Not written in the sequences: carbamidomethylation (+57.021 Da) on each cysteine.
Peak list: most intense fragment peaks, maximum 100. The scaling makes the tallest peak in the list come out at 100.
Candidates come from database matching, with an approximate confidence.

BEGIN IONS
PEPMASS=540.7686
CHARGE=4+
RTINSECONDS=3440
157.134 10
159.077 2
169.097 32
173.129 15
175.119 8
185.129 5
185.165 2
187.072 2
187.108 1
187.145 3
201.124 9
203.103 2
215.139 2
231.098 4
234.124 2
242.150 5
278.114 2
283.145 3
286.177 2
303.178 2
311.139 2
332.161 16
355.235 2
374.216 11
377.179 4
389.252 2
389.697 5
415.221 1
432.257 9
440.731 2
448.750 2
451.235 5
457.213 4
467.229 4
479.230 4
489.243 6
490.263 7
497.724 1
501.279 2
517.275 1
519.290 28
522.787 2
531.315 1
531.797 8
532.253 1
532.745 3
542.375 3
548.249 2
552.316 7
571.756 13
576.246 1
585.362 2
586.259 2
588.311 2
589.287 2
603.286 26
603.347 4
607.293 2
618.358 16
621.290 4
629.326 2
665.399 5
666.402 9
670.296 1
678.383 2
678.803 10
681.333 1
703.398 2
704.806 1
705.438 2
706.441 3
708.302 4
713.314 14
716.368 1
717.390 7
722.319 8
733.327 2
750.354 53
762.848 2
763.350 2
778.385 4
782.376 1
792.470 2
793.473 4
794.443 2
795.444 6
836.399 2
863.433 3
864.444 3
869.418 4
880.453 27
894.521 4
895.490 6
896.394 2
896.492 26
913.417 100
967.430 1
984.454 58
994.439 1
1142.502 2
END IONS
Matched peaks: y1 175.119 | y4 432.257 | y5 519.290 | y6 618.358 | b6 782.376 | b10 1142.502 | b10++ 571.756 | b11++ 621.290 | b12++ 678.803 | b13++ 722.319 | y5-H2O 501.279 | y14-NH3++ 681.333 | b12-NH3++ 670.296 | b13-H2O++ 713.314 | b14-H2O++ 762.848 | a2 234.124 | internal-SVV 286.177 | b14-H2O++ 13C 763.350
Top hit: NFHFVHSSADVDSVVSGTVR, confident
Elemental formula: C94H142N28O31
Theoretical neutral mass: 2159.0396 Da
Precursor error: +2.6 ppm
Explained intensity: 17%
Cleavages seen: 9 of 19
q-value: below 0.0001
Measured neutral mass: 2159.045 Da
Order not shown by the fragments: N1-H6, S7-D10, G17-V19

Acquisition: This one is from Cricetulus griseus. Experimental condition: strain: CHO-K1GS (non-antibody producing); material: cell pellet; medium: CD FortiCHO with 4 mM L-glutamine; treatment: cycloheximide before harvest; dose: 100 µg/ml for 5 min; time: 96 h (exponential phase). The protease used was trypsin. Peptides were fragmented with HCD and the spectra were recorded on Orbitrap Eclipse.